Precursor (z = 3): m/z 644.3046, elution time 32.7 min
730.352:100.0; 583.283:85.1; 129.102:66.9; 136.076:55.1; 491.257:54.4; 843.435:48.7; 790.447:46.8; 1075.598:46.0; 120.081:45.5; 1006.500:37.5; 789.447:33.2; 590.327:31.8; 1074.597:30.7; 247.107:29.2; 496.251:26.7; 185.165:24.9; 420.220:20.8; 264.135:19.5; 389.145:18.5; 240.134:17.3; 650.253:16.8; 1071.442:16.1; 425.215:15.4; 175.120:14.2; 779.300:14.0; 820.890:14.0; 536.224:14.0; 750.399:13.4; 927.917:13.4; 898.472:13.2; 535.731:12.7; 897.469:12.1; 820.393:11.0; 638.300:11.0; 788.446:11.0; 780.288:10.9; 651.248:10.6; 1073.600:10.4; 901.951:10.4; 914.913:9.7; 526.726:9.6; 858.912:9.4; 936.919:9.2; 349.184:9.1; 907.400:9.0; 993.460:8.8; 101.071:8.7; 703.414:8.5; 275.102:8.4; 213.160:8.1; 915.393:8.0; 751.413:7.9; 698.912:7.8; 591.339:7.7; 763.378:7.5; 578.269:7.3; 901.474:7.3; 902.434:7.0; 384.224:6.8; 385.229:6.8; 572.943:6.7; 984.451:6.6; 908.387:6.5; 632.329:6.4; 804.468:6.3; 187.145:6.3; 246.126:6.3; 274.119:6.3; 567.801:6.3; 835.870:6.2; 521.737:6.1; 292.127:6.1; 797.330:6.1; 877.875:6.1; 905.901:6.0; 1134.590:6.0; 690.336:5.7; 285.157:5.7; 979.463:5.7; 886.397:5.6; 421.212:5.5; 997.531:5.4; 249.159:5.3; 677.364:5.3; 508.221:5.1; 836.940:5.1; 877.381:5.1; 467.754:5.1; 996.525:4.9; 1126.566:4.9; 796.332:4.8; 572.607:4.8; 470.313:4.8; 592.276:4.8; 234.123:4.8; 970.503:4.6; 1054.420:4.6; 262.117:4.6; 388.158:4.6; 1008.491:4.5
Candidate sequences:
1. QYNFDEKYLFSASYR [0.99]
PTMs: none
Error: +1.2 ppm
Share of listed intensity explained: 46%
Cleavages seen: 11 of 14
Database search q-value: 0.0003
Residues the ladder does not order: Q1-Y2, F4-D5, S13-Y14
Peak identities: 101.071 is a1 | 120.081 is immonium F | 136.076 is immonium Y | 175.120 is y1 | 234.123 is NF-CO internal | 262.117 is NF internal | 264.135 is a2 | 274.119 is b2-H2O | 275.102 is b2-NH3 | 292.127 is b2 | 388.158 is b3-H2O | 389.145 is b3-NH3 | 425.215 is y3 | 496.251 is y4 | 535.731 is b8-H2O++ | 567.801 is y9++ | 583.283 is y5 | 592.276 is b9-H2O++ | 632.329 is y10++ | 638.300 is precursor-H2O+++ | 650.253 is b5-H2O | 651.248 is b5-NH3 | 730.352 is y6 | 763.378 is y12++ | 779.300 is b6-H2O | 780.288 is b6-NH3 | 820.393 is y13++ | 820.890 is y13++ isotope | 843.435 is y7 | 907.400 is b7-H2O | 908.387 is b7-NH3 | 1006.500 is y8 | 1071.442 is b8-NH3 | 1134.590 is y9

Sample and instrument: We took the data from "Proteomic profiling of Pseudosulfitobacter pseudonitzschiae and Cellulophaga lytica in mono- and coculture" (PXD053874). Species in the dataset: Cellulophaga lytica and Pseudosulfitobacter pseudonitzschiae. The sample: material: cells from agar colonies; medium: RMAR agar (1.2% agar). enzyme=trypsin. Note that the data were acquired on Orbitrap Exploris 480 with HCD fragmentation.